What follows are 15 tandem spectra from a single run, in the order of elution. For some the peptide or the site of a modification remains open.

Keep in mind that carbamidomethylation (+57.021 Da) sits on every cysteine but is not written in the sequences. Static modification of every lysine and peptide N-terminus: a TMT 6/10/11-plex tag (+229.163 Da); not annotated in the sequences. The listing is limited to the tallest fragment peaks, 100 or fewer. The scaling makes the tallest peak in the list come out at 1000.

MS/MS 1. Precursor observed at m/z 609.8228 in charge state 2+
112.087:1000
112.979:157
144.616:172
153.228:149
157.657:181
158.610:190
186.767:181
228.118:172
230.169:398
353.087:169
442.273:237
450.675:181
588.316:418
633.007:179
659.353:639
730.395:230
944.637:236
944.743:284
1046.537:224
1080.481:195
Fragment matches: no ion series assigned
Proposed sequence: no confident match

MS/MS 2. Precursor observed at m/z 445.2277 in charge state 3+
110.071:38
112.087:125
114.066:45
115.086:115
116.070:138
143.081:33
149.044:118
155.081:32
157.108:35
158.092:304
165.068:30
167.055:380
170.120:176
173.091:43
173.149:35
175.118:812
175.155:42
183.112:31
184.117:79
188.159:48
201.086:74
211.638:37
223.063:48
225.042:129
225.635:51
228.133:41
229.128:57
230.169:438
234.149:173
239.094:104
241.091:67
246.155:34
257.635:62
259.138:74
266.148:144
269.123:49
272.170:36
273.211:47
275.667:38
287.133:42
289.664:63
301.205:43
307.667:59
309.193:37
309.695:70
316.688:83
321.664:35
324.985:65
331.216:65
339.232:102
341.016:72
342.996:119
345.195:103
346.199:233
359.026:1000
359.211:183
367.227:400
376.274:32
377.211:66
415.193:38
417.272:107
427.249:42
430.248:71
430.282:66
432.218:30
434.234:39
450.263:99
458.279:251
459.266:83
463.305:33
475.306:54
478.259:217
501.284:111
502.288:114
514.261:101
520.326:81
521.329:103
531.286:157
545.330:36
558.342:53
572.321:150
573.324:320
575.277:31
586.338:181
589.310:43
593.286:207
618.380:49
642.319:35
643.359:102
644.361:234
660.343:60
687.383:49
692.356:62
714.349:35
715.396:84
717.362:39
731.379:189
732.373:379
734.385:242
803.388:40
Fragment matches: y1 +R 175.118 | y3 +TT 377.211 | y4 +T 478.259 | y5 +D 593.286 | y6 +V 692.356 | b1 +H 367.227 | b1(2+) 184.117 | b2 +M(+15.99) 514.261 | b2(2+) 257.635 | b3 +Q 642.319 | b3(2+) 321.664 | y1-18 157.108 | y1-17 158.092 | y2-17 259.138 | y5-18 575.277 | y7-17 803.388 | b2-64 450.263 | a1 339.232 | immonium H 110.071 | immonium R-17 112.087 | intact tag 230.169
Proposed sequence: HM(+15.99)QVDTTTR
Estimated confidence: fair, 70%

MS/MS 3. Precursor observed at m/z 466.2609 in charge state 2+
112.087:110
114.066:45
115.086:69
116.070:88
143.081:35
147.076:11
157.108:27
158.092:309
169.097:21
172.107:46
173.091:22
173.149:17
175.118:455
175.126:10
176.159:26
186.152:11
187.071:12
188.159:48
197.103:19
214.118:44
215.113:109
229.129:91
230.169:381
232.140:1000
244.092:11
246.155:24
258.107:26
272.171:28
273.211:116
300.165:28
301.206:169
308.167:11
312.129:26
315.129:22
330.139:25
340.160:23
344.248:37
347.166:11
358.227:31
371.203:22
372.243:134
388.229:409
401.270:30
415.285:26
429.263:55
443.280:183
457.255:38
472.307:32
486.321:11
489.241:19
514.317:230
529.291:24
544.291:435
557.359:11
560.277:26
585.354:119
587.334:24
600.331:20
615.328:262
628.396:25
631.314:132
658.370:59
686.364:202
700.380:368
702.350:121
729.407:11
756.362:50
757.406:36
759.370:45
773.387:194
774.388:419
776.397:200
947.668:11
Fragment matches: y1 +R 175.118 | y2 +A 246.155 | y4 +AA 388.229 | y7 +GAD 631.314 | b1 +A 301.206 | b2 +G 358.227 | b3 +A 429.263 | b4 +D 544.291 | b5 +A 615.328 | b6 +A 686.364 | b7 +A 757.406 | y1-18 157.108 | y1-17 158.092 | y2-17 229.129 | y3-17 300.165 | y4-17 371.203 | a1 273.211 | a3 401.270 | a5 587.334 | a6 658.370 | a7 729.407 | precursor-18(2+) 457.255 | int AAA 214.118 | int GAD 244.092 | int ADA 258.107 | int GADA 315.129 | immonium R-17 112.087 | intact tag 230.169
Proposed sequence: AGADAAAR
Estimated confidence: good, 95%

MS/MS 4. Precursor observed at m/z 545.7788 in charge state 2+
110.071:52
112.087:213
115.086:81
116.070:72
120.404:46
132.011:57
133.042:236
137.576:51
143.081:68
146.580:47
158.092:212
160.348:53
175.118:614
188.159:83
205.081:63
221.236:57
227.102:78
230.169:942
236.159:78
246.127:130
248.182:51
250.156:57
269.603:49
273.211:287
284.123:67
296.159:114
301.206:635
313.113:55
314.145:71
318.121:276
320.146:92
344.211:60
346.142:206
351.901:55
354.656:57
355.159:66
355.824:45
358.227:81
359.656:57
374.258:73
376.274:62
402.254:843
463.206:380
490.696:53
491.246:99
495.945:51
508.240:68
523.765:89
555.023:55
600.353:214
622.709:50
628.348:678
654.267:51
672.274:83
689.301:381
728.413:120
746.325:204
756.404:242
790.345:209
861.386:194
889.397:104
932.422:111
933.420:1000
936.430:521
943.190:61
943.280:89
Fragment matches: y1 +R 175.118 | y3 +QC 463.206 | y5 +PE 689.301 | y6 +T 790.345 | b1 +A 301.206 | b2 +T 402.254 | b4 +PE 628.348 | b5 +Q 756.404 | y1-17 158.092 | y2-17 318.121 | y5-17 672.274 | a1 273.211 | a2 374.258 | a4 600.353 | a5 728.413 | int PE 227.102 | int PEQ 355.159 | immonium R-17 112.087 | immonium C(cam) 133.042 | intact tag 230.169
Proposed sequence: ATPEQCR
Estimated confidence: fair, 65%

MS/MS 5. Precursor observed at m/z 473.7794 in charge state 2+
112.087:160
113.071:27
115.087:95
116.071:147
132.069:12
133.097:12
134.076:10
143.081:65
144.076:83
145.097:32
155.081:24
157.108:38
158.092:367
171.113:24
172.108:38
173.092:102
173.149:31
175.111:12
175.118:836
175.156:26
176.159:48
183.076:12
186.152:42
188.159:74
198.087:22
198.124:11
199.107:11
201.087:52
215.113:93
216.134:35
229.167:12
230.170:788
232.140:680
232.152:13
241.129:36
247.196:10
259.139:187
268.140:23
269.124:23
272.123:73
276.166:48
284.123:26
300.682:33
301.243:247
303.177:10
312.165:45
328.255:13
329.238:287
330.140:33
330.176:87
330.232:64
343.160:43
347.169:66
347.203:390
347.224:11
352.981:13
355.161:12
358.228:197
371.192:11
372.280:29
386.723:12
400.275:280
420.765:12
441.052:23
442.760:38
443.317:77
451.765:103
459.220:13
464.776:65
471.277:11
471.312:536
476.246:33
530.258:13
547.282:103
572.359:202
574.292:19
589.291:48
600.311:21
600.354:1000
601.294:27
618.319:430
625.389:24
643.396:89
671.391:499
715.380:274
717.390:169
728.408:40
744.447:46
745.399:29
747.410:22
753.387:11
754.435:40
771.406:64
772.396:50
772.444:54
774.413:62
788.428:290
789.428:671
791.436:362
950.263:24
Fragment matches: y1 +R 175.118 | y2 +T 276.166 | y3 +A 347.203 | y4 +E 476.246 | y5 +A 547.282 | y6 +A 618.319 | b1 +V 329.238 | b2 +A 400.275 | b3 +A 471.312 | b4 +E 600.354 | b5 +A 671.391 | b6 +T 772.444 | y1-18 157.108 | y1-17 158.092 | y2-17 259.139 | y3-17 330.176 | y4-17 459.220 | y5-17 530.258 | y6-18 600.311 | y6-17 601.294 | b6-18 754.435 | a1 301.243 | a2 372.280 | a3 443.317 | a4 572.359 | a5 643.396 | a6 744.447 | precursor-18(2+) 464.776 | int AA-28 115.087 | int AA 143.081 | int AT-28 145.097 | int AT-18 155.081 | int AT 173.092 | int AE-18 183.076 | int AE 201.087 | int AAE 272.123 | int AAEA 343.160 | immonium R-17 112.087 | intact tag 230.170
Proposed sequence: VAAEATR
Estimated confidence: good, 95%

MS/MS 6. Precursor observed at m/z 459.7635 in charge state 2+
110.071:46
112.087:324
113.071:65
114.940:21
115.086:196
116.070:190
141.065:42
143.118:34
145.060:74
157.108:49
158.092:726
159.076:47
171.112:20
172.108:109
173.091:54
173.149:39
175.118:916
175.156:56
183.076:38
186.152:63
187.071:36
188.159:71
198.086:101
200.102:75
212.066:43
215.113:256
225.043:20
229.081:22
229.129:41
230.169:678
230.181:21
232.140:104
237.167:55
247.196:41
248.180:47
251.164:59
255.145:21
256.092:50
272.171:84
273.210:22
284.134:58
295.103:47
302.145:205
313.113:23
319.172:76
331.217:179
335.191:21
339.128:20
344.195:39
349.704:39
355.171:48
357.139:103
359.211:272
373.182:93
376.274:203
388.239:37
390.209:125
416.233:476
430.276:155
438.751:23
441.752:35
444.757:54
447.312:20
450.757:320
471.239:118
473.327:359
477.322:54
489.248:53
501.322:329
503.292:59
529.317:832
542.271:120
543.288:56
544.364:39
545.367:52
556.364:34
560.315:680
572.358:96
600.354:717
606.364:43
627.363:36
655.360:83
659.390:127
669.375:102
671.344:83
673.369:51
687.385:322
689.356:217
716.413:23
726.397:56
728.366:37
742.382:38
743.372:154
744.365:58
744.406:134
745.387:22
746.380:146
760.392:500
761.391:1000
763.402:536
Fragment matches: y1 +R 175.118 | y2 +G 232.140 | y3 +S 319.172 | y4 +A 390.209 | y5 +I 503.292 | y6 +G 560.315 | b1 +E 359.211 | b2 +G 416.233 | b3 +I 529.317 | b4 +A 600.354 | b5 +S 687.385 | b6 +G 744.406 | y1-18 157.108 | y1-17 158.092 | y2-17 215.113 | y3-17 302.145 | y4-17 373.182 | y6-17 543.288 | b5-18 669.375 | b6-18 726.397 | a1 331.217 | a2 388.239 | a3 501.322 | a4 572.358 | a5 659.390 | a6 716.413 | precursor-18(2+) 450.757 | int AS-18 141.065 | int GI-28 143.118 | int SG 145.060 | int AS 159.076 | int GI 171.112 | immonium R-17 112.087 | intact tag 230.169
Proposed sequence: EGIASGR
Estimated confidence: good, 90%

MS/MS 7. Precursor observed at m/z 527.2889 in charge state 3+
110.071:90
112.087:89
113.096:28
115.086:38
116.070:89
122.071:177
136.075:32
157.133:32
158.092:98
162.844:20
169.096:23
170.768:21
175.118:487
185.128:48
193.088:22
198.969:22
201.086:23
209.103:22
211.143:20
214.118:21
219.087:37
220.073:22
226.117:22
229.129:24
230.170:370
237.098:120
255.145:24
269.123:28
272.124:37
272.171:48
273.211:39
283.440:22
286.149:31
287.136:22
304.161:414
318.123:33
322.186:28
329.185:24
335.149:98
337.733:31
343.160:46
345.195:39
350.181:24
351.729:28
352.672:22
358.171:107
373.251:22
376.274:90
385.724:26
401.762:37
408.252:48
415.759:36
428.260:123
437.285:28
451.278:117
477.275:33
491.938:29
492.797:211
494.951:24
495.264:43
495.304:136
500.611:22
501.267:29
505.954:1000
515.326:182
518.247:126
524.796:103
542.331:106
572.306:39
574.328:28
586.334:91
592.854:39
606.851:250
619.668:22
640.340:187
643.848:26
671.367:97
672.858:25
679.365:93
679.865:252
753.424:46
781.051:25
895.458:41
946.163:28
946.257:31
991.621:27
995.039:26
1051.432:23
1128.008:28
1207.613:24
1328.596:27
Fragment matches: y1 +R 175.118 | y2 +E 304.161 | b1 +D 345.195 | b2(2+) +K 351.729 | b3(2+) +Q 415.759 | b4(2+) +A 451.278 | b5(2+) +M(+15.99) 524.796 | b6(2+) +V 574.328 | y1-17 158.092 | y2-18 286.149 | y2-17 287.136 | precursor-64(3+) 505.954 | immonium R-17 112.087 | intact tag 230.170
Proposed sequence: DKQAM(+15.99)VEER
Estimated confidence: good, 95%

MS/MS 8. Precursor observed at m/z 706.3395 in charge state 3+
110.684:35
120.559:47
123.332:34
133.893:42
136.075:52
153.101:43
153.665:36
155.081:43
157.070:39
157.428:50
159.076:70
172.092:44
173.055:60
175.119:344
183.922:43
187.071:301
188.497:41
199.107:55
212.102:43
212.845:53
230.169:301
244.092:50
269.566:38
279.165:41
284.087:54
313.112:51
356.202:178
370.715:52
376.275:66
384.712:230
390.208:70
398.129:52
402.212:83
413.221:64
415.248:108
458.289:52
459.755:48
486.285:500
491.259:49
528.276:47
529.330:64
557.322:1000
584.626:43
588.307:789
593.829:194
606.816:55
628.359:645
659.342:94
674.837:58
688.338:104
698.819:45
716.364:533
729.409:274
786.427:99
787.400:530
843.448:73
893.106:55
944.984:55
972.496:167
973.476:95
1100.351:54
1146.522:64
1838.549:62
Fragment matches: y1 +R 175.119 | y4 +SGA 390.208 | y5 +T 491.259 | y6 +P 588.307 | y7 +A 659.342 | y8 +G 716.364 | y9 +A 787.400 | b3 +GGA 415.248 | b4 +A 486.285 | b5 +A 557.322 | b6 +A 628.359 | b7 +T 729.409 | b8 +G 786.427 | b9 +G 843.448 | b10 +E 972.496 | a4 458.289 | a5 529.330 | int TG 159.076 | int GD 173.055 | int GE 187.071 | int PT 199.107 | int GGE 244.092 | intact tag 230.169
Proposed sequence: GGAAAATGGEGDGEAGAPTSGAR
Estimated confidence: firm, 99%

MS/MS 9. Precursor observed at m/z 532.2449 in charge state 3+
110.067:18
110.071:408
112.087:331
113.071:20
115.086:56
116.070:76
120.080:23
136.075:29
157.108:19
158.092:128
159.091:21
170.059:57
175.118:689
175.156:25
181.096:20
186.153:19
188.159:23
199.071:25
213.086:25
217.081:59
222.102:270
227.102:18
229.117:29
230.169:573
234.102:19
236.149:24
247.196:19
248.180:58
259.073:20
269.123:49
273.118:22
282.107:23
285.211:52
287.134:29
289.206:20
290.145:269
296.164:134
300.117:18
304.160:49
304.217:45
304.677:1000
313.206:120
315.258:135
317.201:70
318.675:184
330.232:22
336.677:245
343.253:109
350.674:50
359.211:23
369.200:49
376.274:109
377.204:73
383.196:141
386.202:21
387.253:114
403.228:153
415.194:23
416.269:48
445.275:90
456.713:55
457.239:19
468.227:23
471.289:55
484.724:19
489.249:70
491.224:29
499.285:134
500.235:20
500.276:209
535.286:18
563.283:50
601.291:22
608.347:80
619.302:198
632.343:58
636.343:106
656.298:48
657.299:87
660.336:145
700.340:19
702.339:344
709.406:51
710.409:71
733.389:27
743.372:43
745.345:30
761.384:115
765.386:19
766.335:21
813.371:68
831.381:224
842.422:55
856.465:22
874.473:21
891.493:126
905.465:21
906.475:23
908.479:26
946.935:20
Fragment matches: y1 +R 175.118 | y2 +E 304.160 | y3 +V 403.228 | y5 +SE 619.302 | y6 +M(+15.99) 766.335 | b1 +M(+15.99) 377.204 | b2 +W 563.283 | b3 +H 700.340 | b3(2+) 350.674 | b4(2+) +E 415.194 | y1-18 157.108 | y1-17 158.092 | y2-17 287.134 | y3-17 386.202 | y5-18 601.291 | y6-64 702.339 | y7-64 831.381 | b2-64 499.285 | b3-64 636.343 | b4-64 765.386 | a2 535.286 | immonium H 110.071 | immonium R-17 112.087 | immonium W 159.091 | intact tag 230.169
Proposed sequence: M(+15.99)WHEM(+15.99)SEVER
Estimated confidence: good, 95%

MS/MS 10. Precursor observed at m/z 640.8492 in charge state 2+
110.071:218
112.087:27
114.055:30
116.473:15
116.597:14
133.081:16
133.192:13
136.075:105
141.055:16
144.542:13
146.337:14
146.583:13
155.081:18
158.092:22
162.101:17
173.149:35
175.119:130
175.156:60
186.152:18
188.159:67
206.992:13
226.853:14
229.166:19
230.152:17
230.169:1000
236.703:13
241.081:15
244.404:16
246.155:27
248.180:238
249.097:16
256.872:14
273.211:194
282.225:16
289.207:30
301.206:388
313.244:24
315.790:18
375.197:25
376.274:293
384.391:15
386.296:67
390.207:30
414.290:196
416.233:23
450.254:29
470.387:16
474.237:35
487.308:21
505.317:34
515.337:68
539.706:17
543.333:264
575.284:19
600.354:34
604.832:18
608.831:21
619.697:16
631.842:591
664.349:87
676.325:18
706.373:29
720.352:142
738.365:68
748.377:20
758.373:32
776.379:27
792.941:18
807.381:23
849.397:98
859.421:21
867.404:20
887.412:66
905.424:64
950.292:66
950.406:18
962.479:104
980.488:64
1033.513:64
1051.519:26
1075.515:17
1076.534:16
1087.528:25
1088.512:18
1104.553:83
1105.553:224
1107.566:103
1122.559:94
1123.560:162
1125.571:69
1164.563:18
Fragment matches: no ion series assigned
Proposed sequence: not identified

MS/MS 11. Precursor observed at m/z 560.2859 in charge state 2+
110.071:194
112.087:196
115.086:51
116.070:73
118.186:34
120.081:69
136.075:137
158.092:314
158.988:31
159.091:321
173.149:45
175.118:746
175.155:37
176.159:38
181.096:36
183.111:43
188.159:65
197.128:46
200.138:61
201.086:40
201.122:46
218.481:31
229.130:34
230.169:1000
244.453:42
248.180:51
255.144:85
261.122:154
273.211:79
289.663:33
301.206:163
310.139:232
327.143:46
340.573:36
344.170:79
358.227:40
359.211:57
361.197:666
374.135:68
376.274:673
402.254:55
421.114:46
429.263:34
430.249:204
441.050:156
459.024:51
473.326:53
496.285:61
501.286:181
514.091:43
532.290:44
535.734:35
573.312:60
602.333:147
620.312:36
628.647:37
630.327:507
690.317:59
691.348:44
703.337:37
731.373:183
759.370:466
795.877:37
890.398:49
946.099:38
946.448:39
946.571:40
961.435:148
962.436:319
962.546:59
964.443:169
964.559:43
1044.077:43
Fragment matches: y1 +R 175.118 | y2 +W 361.197 | y5 +AEE 690.317 | b1 +A 301.206 | b2 +E 430.249 | b3 +A 501.286 | b4 +E 630.327 | b5 +E 759.370 | y1-17 158.092 | y2-17 344.170 | a1 273.211 | a2 402.254 | a4 602.333 | a5 731.373 | immonium R-17 112.087 | immonium W 159.091 | intact tag 230.169
Proposed sequence: AEAEEWR
Estimated confidence: fair, 75%

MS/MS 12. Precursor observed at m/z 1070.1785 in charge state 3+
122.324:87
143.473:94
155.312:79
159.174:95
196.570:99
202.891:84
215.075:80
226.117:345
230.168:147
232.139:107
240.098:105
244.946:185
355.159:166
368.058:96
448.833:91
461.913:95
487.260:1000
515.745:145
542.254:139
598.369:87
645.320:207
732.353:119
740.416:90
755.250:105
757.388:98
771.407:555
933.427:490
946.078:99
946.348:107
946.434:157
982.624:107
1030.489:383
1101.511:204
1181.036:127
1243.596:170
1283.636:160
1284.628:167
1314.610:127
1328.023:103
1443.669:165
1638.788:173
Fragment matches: y2 +GR 232.139 | y5 +PGT 487.260 | y8 +GVQ 771.407 | y11(2+) +GSD 515.745 | y14 +GPV 1283.636 | b4 645.320 | b5 +S 732.353 | b8 +SGG 933.427 | b9 +P 1030.489 | b10 +A 1101.511 | b12 +AA 1243.596 | b13 +A 1314.610 | b14 +E 1443.669 | int QP 226.117 | int EQP 355.159 | intact tag 230.168 | y14 isotope 1284.628
Proposed sequence: SPCASSGGPAAAAEQPQEGPVGSDGVQPGTGR
Estimated confidence: good, 90%

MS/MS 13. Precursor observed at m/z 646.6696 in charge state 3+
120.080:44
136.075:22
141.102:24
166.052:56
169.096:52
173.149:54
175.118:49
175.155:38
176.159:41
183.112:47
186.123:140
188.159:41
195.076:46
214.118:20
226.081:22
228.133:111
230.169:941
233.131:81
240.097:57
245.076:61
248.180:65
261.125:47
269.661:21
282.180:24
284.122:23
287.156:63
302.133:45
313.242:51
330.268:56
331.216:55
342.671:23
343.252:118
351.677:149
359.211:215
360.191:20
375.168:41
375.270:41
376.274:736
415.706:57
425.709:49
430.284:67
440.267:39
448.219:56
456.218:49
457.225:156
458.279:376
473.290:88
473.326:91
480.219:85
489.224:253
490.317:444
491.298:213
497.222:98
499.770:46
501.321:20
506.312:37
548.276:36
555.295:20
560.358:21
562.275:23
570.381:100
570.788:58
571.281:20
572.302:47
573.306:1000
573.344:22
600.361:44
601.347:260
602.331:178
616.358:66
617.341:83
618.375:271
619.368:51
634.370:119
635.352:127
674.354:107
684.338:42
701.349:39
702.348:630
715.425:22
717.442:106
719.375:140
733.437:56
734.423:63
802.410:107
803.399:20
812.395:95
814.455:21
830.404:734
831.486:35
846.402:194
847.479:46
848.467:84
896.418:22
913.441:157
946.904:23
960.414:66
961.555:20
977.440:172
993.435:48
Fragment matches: no ion series assigned
Proposed sequence: no reliable match

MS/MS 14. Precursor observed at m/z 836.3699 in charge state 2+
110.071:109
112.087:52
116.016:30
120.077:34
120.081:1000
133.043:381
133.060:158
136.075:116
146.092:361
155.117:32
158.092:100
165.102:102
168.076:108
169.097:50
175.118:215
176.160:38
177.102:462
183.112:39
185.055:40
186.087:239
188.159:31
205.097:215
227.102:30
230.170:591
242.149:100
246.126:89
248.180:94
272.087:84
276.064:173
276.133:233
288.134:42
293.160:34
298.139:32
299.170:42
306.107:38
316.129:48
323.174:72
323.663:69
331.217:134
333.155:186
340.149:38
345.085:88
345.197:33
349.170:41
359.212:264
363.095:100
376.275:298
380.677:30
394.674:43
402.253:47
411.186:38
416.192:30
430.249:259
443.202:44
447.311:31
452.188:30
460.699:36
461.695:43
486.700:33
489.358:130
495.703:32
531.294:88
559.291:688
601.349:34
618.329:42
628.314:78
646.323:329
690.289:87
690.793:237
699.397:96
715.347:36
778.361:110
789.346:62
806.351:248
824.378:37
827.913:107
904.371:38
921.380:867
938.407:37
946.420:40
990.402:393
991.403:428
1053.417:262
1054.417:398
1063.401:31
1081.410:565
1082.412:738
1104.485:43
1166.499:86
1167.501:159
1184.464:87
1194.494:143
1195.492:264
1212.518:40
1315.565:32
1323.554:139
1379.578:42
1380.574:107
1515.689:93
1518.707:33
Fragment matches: no ion series assigned
Proposed sequence: not identified

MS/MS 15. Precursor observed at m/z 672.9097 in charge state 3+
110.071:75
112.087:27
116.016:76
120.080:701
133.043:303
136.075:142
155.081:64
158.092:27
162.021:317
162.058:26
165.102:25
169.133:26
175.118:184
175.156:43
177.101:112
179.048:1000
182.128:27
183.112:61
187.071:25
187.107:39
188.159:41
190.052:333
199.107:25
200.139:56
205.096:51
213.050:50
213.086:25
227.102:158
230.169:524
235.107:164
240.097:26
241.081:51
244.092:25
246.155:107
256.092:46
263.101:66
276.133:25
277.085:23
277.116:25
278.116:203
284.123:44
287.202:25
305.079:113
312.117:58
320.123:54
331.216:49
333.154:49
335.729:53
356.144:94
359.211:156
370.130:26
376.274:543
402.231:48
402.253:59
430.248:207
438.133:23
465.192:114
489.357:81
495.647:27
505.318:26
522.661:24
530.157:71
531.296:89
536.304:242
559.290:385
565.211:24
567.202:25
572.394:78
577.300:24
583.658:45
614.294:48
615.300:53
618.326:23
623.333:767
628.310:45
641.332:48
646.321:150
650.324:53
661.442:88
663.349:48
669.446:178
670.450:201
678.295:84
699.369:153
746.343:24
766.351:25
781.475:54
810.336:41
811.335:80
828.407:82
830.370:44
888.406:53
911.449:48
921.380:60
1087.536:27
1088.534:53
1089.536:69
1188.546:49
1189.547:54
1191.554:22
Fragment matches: no ion series assigned
Proposed sequence: no peptide assigned

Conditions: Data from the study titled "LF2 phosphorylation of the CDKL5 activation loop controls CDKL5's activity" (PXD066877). Organism(s): Chlamydomonas reinhardtii. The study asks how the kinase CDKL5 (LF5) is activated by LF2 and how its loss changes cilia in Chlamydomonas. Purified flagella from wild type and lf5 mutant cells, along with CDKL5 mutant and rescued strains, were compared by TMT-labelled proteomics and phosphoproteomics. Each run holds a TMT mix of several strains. Sample conditions: method: TMT 6-plex, Q Exactive Plus. enzyme=trypsin. The technique used to fragment the peptides was HCD.